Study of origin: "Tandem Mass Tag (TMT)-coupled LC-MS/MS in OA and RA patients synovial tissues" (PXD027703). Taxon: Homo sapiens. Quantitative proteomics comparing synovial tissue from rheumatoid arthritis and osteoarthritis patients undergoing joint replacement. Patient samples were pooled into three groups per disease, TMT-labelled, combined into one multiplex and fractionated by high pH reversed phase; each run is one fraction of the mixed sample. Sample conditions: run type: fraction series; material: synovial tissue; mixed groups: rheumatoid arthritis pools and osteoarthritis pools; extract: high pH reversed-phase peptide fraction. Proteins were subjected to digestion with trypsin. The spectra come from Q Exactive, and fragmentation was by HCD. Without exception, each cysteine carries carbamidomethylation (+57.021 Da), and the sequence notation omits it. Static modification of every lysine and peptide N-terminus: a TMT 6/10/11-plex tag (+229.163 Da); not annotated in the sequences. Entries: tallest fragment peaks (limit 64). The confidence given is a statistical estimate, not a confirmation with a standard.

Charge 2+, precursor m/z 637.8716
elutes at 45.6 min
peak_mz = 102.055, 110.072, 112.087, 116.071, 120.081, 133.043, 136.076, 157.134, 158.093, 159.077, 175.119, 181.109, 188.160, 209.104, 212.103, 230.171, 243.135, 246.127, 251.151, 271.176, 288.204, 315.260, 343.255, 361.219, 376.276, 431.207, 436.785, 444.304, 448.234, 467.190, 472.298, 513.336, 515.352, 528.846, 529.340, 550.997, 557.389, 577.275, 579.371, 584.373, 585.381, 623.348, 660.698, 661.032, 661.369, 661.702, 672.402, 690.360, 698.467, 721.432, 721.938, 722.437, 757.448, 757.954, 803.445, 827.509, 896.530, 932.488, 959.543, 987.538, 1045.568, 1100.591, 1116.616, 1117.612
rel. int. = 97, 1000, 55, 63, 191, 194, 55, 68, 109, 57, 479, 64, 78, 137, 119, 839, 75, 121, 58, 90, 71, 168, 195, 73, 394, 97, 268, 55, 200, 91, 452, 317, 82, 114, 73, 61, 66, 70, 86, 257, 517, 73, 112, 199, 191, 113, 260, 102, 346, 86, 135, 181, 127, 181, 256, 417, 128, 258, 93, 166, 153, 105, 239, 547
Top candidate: LELLECIR - confident, 99%
Modifications: only the fixed ones
Chemical formula: C53[13C]4H100N13[15N]O16S
Precursor error: +1.5 ppm
Intensity explained: 44%
Cleavages seen: 7 of 7
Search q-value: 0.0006
Protein match: Branched-chain-amino-acid aminotransferase, mitochondrial (BCAT2, O15382)
Taxon: Homo sapiens
Order not fixed by the main ion series: none
Identified fragments:
| m/z | ion |
|---|---|
| 230.17 | whole tag |
| 585.38 | b3+ |
| 175.12 | y1+ |
| 472.30 | b2+ |
| 827.51 | b5+ |
| 698.47 | b4+ |
| 932.49 | y7+ |
| 803.45 | y6+ |
| 448.23 | y3+ |
| 343.26 | b1+ |
| 133.04 | immonium C(cam) |
| 315.26 | a1+ |
| 987.54 | b6+ |
| 158.09 | y1-NH3+ |
| 690.36 | y5+ |
| 431.21 | y3-NH3+ |
| 102.06 | immonium E |
| 959.54 | a6+ |
| 271.18 | y2-NH3+ |
| 288.20 | y2+ |
| 577.28 | y4+ |
| 557.39 | a3+ |
| 444.30 | a2+ |
| 112.09 | immonium R-NH3 |